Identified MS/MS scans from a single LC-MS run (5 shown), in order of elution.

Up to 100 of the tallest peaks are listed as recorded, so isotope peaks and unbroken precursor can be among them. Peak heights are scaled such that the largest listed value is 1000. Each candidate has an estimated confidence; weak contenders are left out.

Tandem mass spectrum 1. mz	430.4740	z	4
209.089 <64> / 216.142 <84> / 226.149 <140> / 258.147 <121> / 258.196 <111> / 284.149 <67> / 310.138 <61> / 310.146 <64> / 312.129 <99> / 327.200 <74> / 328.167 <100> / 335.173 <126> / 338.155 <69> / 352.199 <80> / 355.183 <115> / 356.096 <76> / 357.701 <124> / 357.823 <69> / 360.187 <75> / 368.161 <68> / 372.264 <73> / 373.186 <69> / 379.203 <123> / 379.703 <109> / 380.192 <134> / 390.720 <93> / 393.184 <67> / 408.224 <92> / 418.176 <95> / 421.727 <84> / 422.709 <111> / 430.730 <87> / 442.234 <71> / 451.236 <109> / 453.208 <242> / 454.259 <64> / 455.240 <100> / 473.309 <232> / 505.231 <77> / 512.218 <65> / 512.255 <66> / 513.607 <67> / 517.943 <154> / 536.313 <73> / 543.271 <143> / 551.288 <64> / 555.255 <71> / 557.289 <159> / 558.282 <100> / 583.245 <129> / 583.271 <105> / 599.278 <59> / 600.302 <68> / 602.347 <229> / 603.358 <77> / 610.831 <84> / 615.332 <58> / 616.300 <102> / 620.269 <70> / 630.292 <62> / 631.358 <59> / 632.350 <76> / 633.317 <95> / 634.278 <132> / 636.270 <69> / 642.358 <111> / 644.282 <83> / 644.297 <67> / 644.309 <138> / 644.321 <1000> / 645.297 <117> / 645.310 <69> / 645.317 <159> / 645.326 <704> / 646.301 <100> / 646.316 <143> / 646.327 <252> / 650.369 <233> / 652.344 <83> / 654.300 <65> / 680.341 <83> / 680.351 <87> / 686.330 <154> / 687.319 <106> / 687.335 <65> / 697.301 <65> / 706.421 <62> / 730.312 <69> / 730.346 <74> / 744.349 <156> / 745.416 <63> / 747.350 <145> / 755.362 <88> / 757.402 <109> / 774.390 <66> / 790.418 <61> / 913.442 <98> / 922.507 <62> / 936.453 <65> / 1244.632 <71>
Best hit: SGSKPTEIESTETKPK
Reliability: highly likely
PTMs: none | Monoisotopic mass: 1717.8734 Da
Annotated peaks:
352.199: y(6)²⁺
360.187: b(4)
372.264: y(3)
451.236: y(8)-H2O²⁺
473.309: y(4)
558.282: b(6)
602.347: y(5)
680.351: y(12)²⁺
687.319: b(7)
790.418: y(7)
1244.632: y(11)-H2O

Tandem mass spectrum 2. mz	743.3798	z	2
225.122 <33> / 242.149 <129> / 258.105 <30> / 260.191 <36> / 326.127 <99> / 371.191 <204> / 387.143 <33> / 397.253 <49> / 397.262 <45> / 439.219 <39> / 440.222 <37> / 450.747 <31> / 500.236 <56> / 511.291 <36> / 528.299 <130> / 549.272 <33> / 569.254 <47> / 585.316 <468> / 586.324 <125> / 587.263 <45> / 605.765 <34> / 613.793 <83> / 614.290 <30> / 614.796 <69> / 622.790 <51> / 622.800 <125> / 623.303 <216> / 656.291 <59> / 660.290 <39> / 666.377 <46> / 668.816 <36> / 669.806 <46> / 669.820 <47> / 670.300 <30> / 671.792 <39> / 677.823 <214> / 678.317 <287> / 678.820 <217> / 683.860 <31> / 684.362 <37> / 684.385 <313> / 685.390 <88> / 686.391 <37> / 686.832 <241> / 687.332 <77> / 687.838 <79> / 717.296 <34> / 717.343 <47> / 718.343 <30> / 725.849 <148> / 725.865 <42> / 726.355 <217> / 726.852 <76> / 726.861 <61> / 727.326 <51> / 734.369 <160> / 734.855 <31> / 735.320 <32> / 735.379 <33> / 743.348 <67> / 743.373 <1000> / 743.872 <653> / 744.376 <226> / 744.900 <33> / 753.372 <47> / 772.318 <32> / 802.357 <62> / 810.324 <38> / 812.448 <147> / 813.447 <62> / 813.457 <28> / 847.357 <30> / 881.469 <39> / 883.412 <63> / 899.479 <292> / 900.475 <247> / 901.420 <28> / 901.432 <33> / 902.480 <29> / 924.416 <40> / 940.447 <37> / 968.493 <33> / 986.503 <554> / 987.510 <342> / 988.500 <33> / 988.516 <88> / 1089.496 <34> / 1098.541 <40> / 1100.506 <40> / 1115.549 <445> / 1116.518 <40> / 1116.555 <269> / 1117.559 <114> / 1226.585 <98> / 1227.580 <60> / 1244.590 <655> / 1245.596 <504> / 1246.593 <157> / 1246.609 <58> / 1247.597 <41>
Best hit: LQEESSQVGMHLK
Reliability: almost certain
PTMs: none | Monoisotopic mass: 1484.7293 Da
Annotated peaks:
225.122: b(2)-NH3
242.149: b(2)
326.127: internal-GMH
371.191: b(3)
397.253: y(3)
500.236: b(4)
528.299: y(4)
549.272: y(10)-H2O²⁺
569.254: b(5)-H2O
585.316: y(5)
586.324: y(5) iso1
587.263: b(5)
613.793: y(11)-H2O²⁺
614.290: y(11)-H2O²⁺ iso1
622.800: y(11)²⁺
656.291: b(6)-H2O
677.823: y(12)-H2O²⁺
678.317: y(12)-NH3²⁺
678.820: y(12)-NH3²⁺ iso1
684.385: y(6)
685.390: y(6) iso1
686.391: y(6) iso2
686.832: y(12)²⁺
687.332: y(12)²⁺ iso1
687.838: y(12)²⁺ iso2
734.369: precursor-H2O²⁺
734.855: precursor-NH3²⁺
743.373: precursor²⁺
743.872: precursor²⁺ iso1
744.376: precursor²⁺ iso2
802.357: b(7)
812.448: y(7)
813.447: y(7) iso1
813.457: y(7) iso1
881.469: y(8)-H2O
883.412: b(8)-H2O
899.479: y(8)
900.475: y(8) iso1
901.420: b(8)
940.447: b(9)-H2O
968.493: y(9)-H2O
986.503: y(9)
987.510: y(9) iso1
988.516: y(9) iso2
1089.496: b(10)
1098.541: y(10)-NH3
1115.549: y(10)
1116.555: y(10) iso1
1117.559: y(10) iso2
1226.585: y(11)-H2O
1227.580: y(11)-H2O iso1
1244.590: y(11)
1245.596: y(11) iso1
1246.593: y(11) iso2
1246.609: y(11) iso2
1247.597: y(11) iso3

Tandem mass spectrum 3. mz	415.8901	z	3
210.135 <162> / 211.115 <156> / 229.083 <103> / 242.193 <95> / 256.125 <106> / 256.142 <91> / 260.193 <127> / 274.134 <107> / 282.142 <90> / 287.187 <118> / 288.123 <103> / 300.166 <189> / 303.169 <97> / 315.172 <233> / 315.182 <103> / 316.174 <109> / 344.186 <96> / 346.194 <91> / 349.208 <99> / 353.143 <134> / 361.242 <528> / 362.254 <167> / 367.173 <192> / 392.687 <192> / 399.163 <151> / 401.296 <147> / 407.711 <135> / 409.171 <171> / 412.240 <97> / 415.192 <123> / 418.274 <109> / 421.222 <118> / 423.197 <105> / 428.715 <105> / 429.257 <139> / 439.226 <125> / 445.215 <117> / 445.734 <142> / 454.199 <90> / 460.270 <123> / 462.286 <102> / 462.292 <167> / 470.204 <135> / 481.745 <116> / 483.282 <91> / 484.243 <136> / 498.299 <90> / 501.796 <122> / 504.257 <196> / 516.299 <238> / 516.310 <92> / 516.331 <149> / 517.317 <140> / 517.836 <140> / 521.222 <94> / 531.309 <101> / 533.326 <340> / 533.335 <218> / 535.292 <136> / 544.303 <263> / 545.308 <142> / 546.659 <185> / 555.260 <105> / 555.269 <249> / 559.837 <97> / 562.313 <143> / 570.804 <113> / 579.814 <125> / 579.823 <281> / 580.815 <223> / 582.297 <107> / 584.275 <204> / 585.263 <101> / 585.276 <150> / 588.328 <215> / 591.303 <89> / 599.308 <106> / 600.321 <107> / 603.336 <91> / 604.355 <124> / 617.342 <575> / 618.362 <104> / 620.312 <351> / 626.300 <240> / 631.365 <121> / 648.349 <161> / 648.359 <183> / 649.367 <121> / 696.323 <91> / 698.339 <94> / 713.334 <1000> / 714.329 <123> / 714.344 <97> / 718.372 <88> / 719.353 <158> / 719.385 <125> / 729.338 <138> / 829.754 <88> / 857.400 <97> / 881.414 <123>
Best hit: SARPWDATTIK
Reliability: almost certain
PTMs: none | Monoisotopic mass: 1244.6513 Da
Annotated peaks:
260.193: y(2)
287.187: a(3)
315.182: b(3)
361.242: y(3)
392.687: b(7)²⁺
399.163: internal-PWD
462.292: y(4)
470.204: internal-PWDA
516.299: y(5)-NH3
533.326: y(5)
535.292: y(9)-H2O²⁺
544.303: y(9)²⁺
570.804: y(10)-H2O²⁺
579.814: y(10)²⁺
648.359: y(6)
649.367: y(6) iso1
696.323: b(6)-NH3
713.334: b(6)

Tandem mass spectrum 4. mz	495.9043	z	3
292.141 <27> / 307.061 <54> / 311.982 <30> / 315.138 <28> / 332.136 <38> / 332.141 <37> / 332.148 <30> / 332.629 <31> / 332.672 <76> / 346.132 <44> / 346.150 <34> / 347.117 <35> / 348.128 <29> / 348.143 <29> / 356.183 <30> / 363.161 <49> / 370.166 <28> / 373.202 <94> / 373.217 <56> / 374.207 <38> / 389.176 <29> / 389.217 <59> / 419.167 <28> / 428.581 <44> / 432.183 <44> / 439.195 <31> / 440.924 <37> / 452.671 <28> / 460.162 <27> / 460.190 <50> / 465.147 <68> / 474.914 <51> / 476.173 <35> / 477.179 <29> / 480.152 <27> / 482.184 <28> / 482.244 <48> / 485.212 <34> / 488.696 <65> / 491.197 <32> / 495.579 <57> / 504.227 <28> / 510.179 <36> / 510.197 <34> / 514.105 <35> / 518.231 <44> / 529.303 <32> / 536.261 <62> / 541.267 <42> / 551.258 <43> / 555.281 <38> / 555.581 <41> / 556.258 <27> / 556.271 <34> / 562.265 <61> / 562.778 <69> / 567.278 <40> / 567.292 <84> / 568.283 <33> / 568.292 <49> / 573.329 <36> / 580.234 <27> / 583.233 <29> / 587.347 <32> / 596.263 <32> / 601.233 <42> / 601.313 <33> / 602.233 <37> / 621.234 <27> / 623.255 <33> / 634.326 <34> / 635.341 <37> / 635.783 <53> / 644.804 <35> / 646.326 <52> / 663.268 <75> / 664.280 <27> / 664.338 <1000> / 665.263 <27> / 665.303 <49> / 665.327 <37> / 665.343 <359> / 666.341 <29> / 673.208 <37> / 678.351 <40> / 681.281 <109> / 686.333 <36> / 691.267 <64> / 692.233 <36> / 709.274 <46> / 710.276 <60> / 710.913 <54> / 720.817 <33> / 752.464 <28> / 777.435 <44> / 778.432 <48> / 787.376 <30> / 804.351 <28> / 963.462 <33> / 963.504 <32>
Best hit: QAYC[+57.0215]WLPGHPEK
Reliability: almost certain
PTMs: carbamidomethylation on C4 | Monoisotopic mass: 1484.6871 Da
Annotated peaks:
292.141: internal-PGH
332.672: y(6)²⁺
346.132: b(3)-NH3
356.183: y(3)-NH3
363.161: b(3)
373.202: y(3)
374.207: y(3) iso1
389.217: y(7)²⁺
510.179: internal-YC[+57.0215]W
518.231: internal-PGHPE
562.265: y(9)²⁺
567.292: y(5)
568.292: y(5) iso1
646.326: y(6)-H2O
664.338: y(6)
681.281: a(5)
691.267: b(5)-H2O
709.274: b(5)
777.435: y(7)
804.351: b(6)-H2O
963.504: y(8)

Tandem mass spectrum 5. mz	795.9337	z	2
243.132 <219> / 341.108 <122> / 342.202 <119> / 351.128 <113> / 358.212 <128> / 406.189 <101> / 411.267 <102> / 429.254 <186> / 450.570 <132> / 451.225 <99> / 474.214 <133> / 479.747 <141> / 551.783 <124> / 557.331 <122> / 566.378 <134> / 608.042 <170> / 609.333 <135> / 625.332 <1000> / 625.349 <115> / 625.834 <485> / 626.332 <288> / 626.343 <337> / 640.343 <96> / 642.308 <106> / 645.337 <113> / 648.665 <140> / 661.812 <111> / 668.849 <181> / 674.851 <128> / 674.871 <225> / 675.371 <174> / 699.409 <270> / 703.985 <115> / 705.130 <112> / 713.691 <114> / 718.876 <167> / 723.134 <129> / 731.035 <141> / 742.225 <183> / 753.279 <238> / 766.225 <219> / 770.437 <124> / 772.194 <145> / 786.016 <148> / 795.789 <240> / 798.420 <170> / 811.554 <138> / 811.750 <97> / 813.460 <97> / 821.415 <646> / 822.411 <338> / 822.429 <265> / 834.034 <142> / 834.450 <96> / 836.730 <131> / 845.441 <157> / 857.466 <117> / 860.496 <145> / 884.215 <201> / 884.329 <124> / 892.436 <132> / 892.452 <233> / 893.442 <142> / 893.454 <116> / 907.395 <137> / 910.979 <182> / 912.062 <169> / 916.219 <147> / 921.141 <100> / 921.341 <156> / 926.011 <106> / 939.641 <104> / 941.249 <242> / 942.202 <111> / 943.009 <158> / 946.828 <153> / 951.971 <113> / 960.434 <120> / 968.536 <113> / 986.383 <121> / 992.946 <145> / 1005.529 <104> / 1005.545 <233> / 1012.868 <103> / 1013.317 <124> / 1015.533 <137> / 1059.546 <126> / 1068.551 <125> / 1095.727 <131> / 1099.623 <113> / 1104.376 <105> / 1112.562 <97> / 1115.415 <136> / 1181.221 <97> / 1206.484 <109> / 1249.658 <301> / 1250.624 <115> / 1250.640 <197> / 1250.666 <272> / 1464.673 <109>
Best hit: IEVPFLAPDGITYR
Reliability: highly likely
PTMs: none | Monoisotopic mass: 1589.8453 Da
Annotated peaks:
243.132: b(2)
342.202: b(3)
358.212: internal-PFL
609.333: y(5)
625.332: y(11)²⁺
625.834: y(11)²⁺ iso1
626.332: y(11)²⁺ iso2
674.871: y(12)²⁺
675.371: y(12)²⁺ iso1
699.409: b(6)
770.437: b(7)
821.415: y(7)
822.411: y(7) iso1
892.452: y(8)
893.454: y(8) iso1
1005.529: y(9)
1249.658: y(11)
1250.666: y(11) iso1

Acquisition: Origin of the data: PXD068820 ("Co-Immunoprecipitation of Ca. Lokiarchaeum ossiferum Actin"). Taxon: Candidatus Lokiarchaeum ossiferum. Recorded for this sample: material: formaldehyde-crosslinked cell lysate; treatment: anti-Lokiactin antibody pull-down; extract: immunoprecipitation, on-bead digest. Protein digestion was performed with trypsin. The spectra were recorded on timsTOF HT.